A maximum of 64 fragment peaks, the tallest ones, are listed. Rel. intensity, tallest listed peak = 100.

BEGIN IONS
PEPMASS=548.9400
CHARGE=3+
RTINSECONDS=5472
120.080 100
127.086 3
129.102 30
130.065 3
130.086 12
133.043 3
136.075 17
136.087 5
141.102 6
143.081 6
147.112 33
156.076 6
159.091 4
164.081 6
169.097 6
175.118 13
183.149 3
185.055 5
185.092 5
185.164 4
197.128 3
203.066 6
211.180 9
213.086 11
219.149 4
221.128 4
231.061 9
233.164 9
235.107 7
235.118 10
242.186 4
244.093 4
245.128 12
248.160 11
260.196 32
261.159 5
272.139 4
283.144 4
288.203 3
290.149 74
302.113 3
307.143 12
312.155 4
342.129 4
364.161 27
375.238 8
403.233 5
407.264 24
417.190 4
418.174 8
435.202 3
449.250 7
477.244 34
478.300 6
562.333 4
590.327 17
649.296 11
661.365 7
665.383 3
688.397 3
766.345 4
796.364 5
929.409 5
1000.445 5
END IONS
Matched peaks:
147.112	y1 +K
307.143	y2 +C[Carbamidomethyl]
435.202	y3 +Q
649.296	y5 +VD
796.364	y6 +F
164.081	b1 +[Delta:H(2)C(2)]-H
235.118	b2 +A
364.161	b3 +E
477.244	b4 +L
590.327	b5 +I
661.365	b6 +A
129.102	y1-18
130.086	y1-17
417.190	y3-18
418.174	y3-17
136.087	a1
449.250	a4
562.333	a5
244.093	internal DQ
120.080	imm F
133.043	imm C(cam)
Best match: [Delta:H(2)C(2)]-HAELIASTFVDQC[Carbamidomethyl]K, high
Matched intensity: 48%
Bond coverage: 11 of 13
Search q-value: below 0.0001
From protein: Ataxin-10 (ATXN10, Q9UBB4)
Residues: 271-284
Species: Homo sapiens
Observed mass: 1643.798 Da

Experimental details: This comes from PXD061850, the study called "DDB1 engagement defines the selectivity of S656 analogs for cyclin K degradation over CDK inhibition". The biological material was derived from Homo sapiens. OCI-AML5 cells treated with DMSO or 8 µM S656 for 5 h, lysed in Triton X-100 buffer, trypsin digested; Q Exactive HF with FAIMS stepping six compensation voltages, m/z 540-661 window; PEAKS X Pro and DEP analysis. Sample details: strain: OCI-AML5; material: cells. Protein cleavage by trypsin. Instrument: Q Exactive HF; fragmentation: HCD.